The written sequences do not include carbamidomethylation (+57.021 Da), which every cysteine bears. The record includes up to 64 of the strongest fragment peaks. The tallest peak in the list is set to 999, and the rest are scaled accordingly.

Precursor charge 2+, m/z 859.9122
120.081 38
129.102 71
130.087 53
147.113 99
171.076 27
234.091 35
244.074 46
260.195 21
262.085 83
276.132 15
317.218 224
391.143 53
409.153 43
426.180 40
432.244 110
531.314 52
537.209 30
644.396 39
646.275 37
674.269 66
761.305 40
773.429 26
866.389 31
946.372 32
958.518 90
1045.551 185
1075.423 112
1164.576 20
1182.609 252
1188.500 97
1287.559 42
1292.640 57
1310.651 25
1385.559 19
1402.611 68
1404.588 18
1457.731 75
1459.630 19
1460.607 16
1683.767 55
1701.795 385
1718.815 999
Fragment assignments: y(1) +K = 147.11 | y(2) +L = 260.20 | y(3) +G = 317.22 | y(4) +D = 432.24 | y(5) +V = 531.31 | y(6) +L = 644.40 | y(7) +E = 773.43 | y(9) +GQ = 958.52 | y(10) +S = 1045.55 | y(11) +H = 1182.61 | y(12) +Q = 1310.65 | y(13) +F = 1457.73 | b(2) +CT = 262.09 | b(3) +F = 409.15 | b(4) +Q = 537.21 | b(5) +H = 674.27 | b(6) +S = 761.31 | b(8) +GQ = 946.37 | b(9) +E = 1075.42 | b(10) +L = 1188.50 | b(11) +V = 1287.56 | b(12) +D = 1402.61 | b(13) +G = 1459.63 | y(1)-H2O = 129.10 | y(1)-NH3 = 130.09 | y(12)-H2O = 1292.64 | b(2)-H2O = 244.07 | b(3)-H2O = 391.14 | b(12)-NH3 = 1385.56 | a(2) = 234.09 | a(5) = 646.28 | parent = 1718.82 | int. FQ = 276.13 | imm F = 120.08
Peptide candidates:
1. CTFQHSGQELVDGLK [0.99]
Chemical formula: C73H115N21O25S
Mass error: +0.3 ppm
Backbone bonds with an ion: 12 of 14
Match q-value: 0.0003
Precursor neutral mass: 1717.810 Da
Residues the ladder does not order: C1-T2, G7-Q8

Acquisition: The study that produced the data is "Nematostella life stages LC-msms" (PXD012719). Organism: Nematostella vectensis. Digested with trypsin. The spectra were recorded on Q Exactive. Processing: isotope clusters collapsed and converted to charge 1; other peaks left as measured.